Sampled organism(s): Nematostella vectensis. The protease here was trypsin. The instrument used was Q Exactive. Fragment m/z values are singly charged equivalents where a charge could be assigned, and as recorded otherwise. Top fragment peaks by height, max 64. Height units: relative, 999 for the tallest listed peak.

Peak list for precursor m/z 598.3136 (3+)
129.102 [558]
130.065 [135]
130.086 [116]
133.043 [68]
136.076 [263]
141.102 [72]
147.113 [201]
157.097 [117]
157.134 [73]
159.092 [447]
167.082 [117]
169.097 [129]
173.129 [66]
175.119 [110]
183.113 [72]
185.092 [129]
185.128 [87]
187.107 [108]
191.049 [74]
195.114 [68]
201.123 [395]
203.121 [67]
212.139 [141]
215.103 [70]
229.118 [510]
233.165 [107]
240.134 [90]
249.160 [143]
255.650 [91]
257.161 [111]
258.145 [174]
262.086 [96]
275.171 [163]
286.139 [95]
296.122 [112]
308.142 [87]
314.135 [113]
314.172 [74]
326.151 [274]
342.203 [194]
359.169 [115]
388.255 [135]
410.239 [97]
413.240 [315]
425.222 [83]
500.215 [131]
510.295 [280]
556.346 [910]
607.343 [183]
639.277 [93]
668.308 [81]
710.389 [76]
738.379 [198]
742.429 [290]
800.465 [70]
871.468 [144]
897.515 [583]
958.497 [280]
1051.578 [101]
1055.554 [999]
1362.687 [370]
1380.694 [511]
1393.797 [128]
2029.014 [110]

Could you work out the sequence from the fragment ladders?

The precursor ion at m/z 598.3136 carries charge 3+, so its neutral mass is 1791.919 Da.

y ladder (C-terminus first), start = water + proton (19.018):
y1 147.113: +128.095 = K
y2 275.171: +128.058 = Q
y3 388.255: +113.084 = L/I
y5 556.346: +168.091 = a gap, perhaps A + P
y6 742.429: +186.083 = W
y7 871.468: +129.039 = E
y8 958.497: +87.029 = S
y9 1055.554: +97.057 = P
y(n) 1380.694: +325.140 = residues left unassigned
Remaining mass between the last y ion and MH+: 412.23 = residues left unassigned

The b series is read from the N-terminus and starts from a proton (1.007):
b2 229.118: +228.111 = a gap, perhaps D + L/I, or E + V, or M + P
b3 342.203: +113.085 = L/I
b4 413.240: +71.037 = A
b5 510.295: +97.055 = P
b6 607.343: +97.048 = P
b7 738.379: +131.036 = M

The steps fix [gap 228.111]LAPPMPSEW[gap 168.091]LQK, where a mass stands for residues that they leave open. L stands for leucine or isoleucine, which have the same mass.

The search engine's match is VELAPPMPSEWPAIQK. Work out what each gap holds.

228.111: VE, 228.111 by calculation
168.091: PA, 168.090 by calculation
Whole peptide: calculated 1791.923 Da, measured 1791.919.

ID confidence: 0.99
Peak assignments: 129.102 y1-H2O; 130.086 y1-NH3; 141.102 int AP-CO; 147.113 y1; 157.097 int PS-CO; 157.134 int LA-CO; 159.092 Imm-W; 167.082 int PS-H2O; 169.097 int AP; 185.092 int PS; 185.128 int LA; 195.114 int PP; 201.123 a2; 229.118 b2; 257.161 y2-H2O; 258.145 y2-NH3; 275.171 y2; 296.122 int PSE-H2O; 314.135 int PSE; 314.172 int ELA; 326.151 int PPM; 342.203 b3; 388.255 y3; 410.239 int PAIQ; 413.240 b4; 500.215 int PSEW; 510.295 b5; 556.346 y5; 607.343 b6; 639.277 int PPMPSE; 668.308 int PSEWPA; 710.389 a7; 738.379 b7; 742.429 y6; 871.468 y7; 958.497 y8; 1055.554 y9; 1362.687 y12-H2O; 1380.694 y12